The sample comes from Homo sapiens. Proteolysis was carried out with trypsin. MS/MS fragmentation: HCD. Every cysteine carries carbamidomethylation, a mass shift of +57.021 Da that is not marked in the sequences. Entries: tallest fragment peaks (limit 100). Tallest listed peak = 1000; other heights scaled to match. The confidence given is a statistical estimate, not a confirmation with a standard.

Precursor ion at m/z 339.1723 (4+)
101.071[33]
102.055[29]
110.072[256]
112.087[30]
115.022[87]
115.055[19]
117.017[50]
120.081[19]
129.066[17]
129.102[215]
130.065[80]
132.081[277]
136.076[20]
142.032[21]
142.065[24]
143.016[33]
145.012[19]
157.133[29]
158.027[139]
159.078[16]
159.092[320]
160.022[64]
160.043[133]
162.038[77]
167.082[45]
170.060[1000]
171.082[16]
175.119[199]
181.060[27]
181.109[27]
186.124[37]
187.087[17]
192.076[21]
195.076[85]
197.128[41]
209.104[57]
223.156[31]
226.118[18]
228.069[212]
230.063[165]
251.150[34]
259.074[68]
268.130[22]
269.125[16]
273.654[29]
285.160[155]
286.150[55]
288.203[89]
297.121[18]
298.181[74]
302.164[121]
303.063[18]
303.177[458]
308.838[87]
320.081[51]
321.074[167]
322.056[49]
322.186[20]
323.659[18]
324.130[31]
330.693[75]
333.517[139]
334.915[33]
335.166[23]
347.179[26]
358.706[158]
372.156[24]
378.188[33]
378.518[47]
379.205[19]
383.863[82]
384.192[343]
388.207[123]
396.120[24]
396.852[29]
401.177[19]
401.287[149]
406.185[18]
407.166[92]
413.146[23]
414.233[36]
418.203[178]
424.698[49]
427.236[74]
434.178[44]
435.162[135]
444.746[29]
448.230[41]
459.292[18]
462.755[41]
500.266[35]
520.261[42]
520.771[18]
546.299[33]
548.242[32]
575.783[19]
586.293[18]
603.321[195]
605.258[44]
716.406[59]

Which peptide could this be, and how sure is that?
WQDAHLGKDQR (confidence 0.99)

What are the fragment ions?
101.071 (imm Q), 110.072 (imm H), 112.087 (imm R-NH3), 159.092 (imm W), 175.119 (y1), 273.654 (y4++), 285.160 (y7+++), 286.150 (y2-NH3), 302.164 (y5++), 303.177 (y2), 308.838 (y8+++), 322.186 (internal AHL), 324.130 (internal DAH), 334.915 (prec-NH3++++), 335.166 (prec-NH3++++ isotope), 347.179 (y9+++), 358.706 (y6++), 401.177 (y3-NH3), 413.146 (b3-NH3), 414.233 (internal LGKD), 418.203 (y3), 427.236 (y7++), 462.755 (y8++), 546.299 (y4), 575.783 (y10-NH3++), 586.293 (y5-NH3), 603.321 (y5), 716.406 (y6)